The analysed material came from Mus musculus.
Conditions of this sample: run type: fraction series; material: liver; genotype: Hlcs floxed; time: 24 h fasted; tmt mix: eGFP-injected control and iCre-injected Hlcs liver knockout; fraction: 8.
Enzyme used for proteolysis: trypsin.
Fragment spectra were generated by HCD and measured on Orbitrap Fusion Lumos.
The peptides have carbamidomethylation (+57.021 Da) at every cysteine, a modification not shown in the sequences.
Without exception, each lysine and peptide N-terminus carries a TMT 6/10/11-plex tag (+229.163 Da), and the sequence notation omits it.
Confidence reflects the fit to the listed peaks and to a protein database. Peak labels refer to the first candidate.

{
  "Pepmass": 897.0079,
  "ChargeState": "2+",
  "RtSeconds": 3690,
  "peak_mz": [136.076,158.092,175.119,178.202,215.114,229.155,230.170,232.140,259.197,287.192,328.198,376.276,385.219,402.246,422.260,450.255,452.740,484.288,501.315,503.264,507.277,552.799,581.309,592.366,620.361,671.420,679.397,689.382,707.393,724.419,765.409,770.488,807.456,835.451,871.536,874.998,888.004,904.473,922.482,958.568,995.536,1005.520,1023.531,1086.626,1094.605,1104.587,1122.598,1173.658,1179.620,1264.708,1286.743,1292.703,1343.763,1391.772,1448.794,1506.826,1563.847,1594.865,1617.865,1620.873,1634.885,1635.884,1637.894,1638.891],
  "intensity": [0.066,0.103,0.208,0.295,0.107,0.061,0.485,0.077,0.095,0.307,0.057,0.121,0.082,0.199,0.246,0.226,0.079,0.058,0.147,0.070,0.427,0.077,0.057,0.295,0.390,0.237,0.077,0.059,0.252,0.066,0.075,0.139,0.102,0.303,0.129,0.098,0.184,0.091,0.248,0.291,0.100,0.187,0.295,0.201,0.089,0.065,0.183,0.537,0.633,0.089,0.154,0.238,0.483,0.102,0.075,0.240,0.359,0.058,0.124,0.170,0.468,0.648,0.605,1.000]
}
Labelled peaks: 175.119 [y1 +R], 232.140 [y2 +G], 402.246 [y4 +GL], 501.315 [y5 +V], 671.420 [y7 +GI], 770.488 [y8 +V], 871.536 [y9 +T], 958.568 [y10 +S], 1086.626 [y11 +Q], 1173.658 [y12 +S], 1286.743 [y13 +L], 1343.763 [y14 +G], 1506.826 [y15 +Y], 287.192 [b1 +G], 450.255 [b2 +Y], 507.277 [b3 +G], 620.361 [b4 +L], 707.393 [b5 +S], 835.451 [b6 +Q], 922.482 [b7 +S], 1023.531 [b8 +T], 1122.598 [b9 +V], 1179.620 [b10 +G], 1292.703 [b11 +I], 1391.772 [b12 +V], 1448.794 [b13 +G], 158.092 [y1-NH3], 215.114 [y2-NH3], 328.198 [y3-NH3], 385.219 [y4-NH3], 484.288 [y5-NH3], 689.382 [b5-H2O], 904.473 [b7-H2O], 1005.520 [b8-H2O], 1104.587 [b9-H2O], 259.197 [a1], 422.260 [a2], 592.366 [a4], 679.397 [a5], 807.456 [a6], 995.536 [a8], 1094.605 [a9], 1264.708 [a11], 888.004 [p-H2O²⁺], 136.076 [imm Y], 230.170 [whole tag]
Leading candidate: GYGLSQSTVGIVGLGR - 0.99
Mods: only the fixed ones | Precursor mass error: -1.9 ppm | Intensity explained: 68% | Backbone bonds with an ion: 15 of 15 | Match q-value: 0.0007 | Measured neutral mass: 1792.001 Da | Order not shown by the fragments: none